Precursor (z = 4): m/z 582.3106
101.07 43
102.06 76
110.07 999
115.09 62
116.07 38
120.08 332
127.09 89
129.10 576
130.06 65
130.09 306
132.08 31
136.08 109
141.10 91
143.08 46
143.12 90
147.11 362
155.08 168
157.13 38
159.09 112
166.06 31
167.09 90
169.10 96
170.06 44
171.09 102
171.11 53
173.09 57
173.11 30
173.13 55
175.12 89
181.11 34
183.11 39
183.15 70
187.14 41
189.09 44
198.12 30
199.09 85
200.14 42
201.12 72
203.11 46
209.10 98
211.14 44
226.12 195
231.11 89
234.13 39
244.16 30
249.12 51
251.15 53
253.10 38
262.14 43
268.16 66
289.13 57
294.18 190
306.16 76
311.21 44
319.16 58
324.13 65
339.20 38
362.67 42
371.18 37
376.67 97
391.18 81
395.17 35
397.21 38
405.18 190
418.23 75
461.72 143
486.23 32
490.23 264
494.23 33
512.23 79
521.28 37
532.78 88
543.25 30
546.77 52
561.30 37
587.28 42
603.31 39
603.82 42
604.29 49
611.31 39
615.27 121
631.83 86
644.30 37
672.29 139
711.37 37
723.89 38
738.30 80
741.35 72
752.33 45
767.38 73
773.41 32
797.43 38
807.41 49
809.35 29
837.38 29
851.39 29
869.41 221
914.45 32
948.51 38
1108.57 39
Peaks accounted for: 147.11 is y1 +K; 262.14 is y2 +D; 319.16 is y3 +G; 418.23 is y4 +V; 604.29 is y6 +AD; 741.35 is y7 +H; 371.18 is y7(2+); 561.30 is y11(2+); 543.25 is b4; 672.29 is b5 +E; 809.35 is b6 +H; 405.18 is b6(2+); 461.72 is b7(2+) +L; 490.23 is b8(2+) +G; 546.77 is b9(2+) +I; 603.31 is b10(2+) +L; 631.83 is b11(2+) +G; 129.10 is y1-18; 130.09 is y1-17; 644.30 is a5; 268.16 is int. LGP; 324.13 is int. HAD; 102.06 is immonium E; 110.07 is immonium H; 603.82 is b10(2+)+i
Peptide call: (cam)-RAEEEHLGILGPLIHADVGDK (long shot, 25%) / RAEEEH(cam)LGILGPLIHADVGDK (long shot, 25%) / RAEEE(cam)HLGILGPLIHADVGDK (long shot, 5%) / RAEE(cam)EHLGILGPLIHADVGDK (long shot, 5%) / something unlisted (toss-up, 40%)
The fragments leave the site open.
Observed mass: 2325.213 Da

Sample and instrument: Taxon: Rattus norvegicus. The sample: method: nanoLC-MS/MS, data-dependent acquisition, label-free. Protein cleavage by trypsin.